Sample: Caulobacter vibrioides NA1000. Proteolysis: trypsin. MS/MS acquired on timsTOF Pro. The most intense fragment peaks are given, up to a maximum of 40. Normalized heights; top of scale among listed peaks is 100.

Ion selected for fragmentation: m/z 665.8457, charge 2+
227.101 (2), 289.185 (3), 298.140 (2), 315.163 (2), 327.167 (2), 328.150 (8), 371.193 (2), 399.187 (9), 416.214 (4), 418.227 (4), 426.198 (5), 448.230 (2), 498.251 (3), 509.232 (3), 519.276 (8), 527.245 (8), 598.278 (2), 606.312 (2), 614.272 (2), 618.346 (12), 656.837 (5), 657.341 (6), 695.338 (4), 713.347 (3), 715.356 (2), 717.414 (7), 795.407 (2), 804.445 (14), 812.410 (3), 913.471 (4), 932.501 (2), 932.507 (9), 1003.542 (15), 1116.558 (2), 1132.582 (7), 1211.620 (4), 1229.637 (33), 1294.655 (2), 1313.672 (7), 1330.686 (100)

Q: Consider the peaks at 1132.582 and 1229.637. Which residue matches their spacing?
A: The step is 97.055; proline (P) has residue mass 97.053 and matches it.

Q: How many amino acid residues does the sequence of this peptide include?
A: It contains 13 residues.

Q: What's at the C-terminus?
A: Lysine, written K.

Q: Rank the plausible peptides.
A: TPEAQSVVTEAAK
Posterior probability: 99%

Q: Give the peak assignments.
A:
289.185	y(3)+
418.227	y(4)+
519.276	y(5)+
618.346	y(6)+
717.414	y(7)+
804.445	y(8)+
932.507	y(9)+
1003.542	y(10)+
1132.582	y(11)+
1229.637	y(12)+
328.150	b(3)+
399.187	b(4)+
527.245	b(5)+
614.272	b(6)+
713.347	b(7)+
812.410	b(8)+
913.471	b(9)+
1211.620	y(12)-H2O+
606.312	y(12)-H2O++
509.232	b(5)-H2O+
695.338	b(7)-H2O+
371.193	a(4)+
656.837	prec-H2O++
657.341	prec-NH3++
1330.686	prec+
227.101	PE internal
298.140	PEA internal
315.163	QSV internal
426.198	PEAQ internal

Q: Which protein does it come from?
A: Outer membrane protein (CCNA_03609, A0A0H3CCM9), residues 307 to 319.

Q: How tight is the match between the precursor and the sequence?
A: The error is -0.6 ppm, given a calculated m/z of 665.8461.

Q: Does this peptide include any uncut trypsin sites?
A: Zero missed sites.